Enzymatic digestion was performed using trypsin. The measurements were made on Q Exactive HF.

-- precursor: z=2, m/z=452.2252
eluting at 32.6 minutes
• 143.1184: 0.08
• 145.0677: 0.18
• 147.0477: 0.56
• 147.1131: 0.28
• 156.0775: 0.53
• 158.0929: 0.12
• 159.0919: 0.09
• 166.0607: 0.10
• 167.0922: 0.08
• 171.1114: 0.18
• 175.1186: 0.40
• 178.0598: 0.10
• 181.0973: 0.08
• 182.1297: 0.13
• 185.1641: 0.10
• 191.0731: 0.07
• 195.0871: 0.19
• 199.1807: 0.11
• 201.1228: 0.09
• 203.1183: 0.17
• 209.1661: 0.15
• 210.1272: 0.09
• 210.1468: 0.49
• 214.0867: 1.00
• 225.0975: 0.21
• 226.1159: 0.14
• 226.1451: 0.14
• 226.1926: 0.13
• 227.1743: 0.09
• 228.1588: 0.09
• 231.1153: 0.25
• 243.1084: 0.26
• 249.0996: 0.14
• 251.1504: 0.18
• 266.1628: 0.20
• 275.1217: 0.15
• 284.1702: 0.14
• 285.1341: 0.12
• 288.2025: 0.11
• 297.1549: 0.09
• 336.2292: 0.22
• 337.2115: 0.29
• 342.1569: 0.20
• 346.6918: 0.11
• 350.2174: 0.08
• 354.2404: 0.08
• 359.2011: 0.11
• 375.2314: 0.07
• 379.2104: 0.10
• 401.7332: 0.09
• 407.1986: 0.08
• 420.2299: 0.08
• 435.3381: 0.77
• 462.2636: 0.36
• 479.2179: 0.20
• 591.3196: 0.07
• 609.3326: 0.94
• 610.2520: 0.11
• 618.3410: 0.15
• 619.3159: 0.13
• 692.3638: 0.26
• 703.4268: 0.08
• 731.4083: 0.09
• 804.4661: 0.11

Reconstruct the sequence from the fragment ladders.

Neutral precursor mass: 902.436 Da, from m/z 452.2252 at charge 2+.

From a start of water plus a proton (19.018), the y ions read from the C-terminal end:
y1 175.1186: +156.1008 = R
y2 288.2025: +113.0839 = L/I
y3 375.2314: +87.0289 = S
y4 462.2636: +87.0322 = S
y5 609.3326: +147.0690 = F
Delta mass, final y ion to intact peptide (MH+): 294.11 = possibly F + M(+15.99), or M + Y

From these steps alone: <294.11>FSSLR. Any L could be I.

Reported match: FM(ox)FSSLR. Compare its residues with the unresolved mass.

FM(ox) accounts for the 294.11 gap (calc. 294.104).
Calculated mass 902.432 Da; observed 902.436 Da.

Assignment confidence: 99%
Matched peaks: {"y5": 609.3326, "y1": 175.1186, "y4": 462.2636, "y1-NH3": 158.0929, "y2": 288.2025, "y5-H2O": 591.3196, "y3": 375.2314}